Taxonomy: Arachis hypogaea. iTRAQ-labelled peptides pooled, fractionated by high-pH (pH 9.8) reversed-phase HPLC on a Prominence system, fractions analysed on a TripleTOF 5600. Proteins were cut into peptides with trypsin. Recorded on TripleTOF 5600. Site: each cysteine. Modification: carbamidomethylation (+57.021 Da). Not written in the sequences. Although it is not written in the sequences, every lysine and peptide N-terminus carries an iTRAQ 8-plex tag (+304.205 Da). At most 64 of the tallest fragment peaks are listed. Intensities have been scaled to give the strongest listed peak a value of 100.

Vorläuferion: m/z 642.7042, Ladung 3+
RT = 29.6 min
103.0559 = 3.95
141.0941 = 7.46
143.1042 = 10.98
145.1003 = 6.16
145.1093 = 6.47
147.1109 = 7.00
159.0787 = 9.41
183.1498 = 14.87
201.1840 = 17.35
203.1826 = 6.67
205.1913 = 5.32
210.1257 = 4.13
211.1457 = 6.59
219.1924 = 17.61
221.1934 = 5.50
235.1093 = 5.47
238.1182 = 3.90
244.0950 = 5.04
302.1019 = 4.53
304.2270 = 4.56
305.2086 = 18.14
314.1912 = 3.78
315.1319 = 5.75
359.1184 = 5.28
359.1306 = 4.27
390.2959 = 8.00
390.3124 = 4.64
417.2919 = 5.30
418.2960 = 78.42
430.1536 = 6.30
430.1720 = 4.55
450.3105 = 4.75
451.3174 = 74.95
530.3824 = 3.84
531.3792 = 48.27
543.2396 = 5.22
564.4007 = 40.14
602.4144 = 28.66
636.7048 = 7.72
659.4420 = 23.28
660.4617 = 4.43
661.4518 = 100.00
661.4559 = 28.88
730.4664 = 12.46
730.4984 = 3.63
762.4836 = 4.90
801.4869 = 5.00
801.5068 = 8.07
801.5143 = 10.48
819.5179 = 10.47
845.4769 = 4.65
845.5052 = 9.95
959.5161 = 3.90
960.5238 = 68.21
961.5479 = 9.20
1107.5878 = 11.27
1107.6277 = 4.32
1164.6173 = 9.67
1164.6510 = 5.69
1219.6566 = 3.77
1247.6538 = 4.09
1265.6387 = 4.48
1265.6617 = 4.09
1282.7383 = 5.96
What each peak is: 451.3174 y1, 564.4007 y2, 661.4559 y3, 819.5179 y5, 418.2960 b1, 531.3792 b2, 602.4144 b3, 659.4420 b4, 730.4664 b5, 845.5052 b6, 960.5238 b7, 1107.5878 b8, 1164.6173 b9, 1265.6617 b10, 801.5143 y5-H2O, 1247.6538 b10-H2O, 390.2959 a1, 636.7048 parent-H2O^3, 183.1498 internal PL-CO, 211.1457 internal PL, 315.1319 internal AGAD, 359.1184 internal GADD
Interpretation: IIAGADDFGTPLK [secure]
Mods: only the fixed ones
Mass error: -9.1 ppm
Share of listed intensity explained: 59%
Precursor neutral mass: 1925.091 Da
Order not fixed by the main ion series: none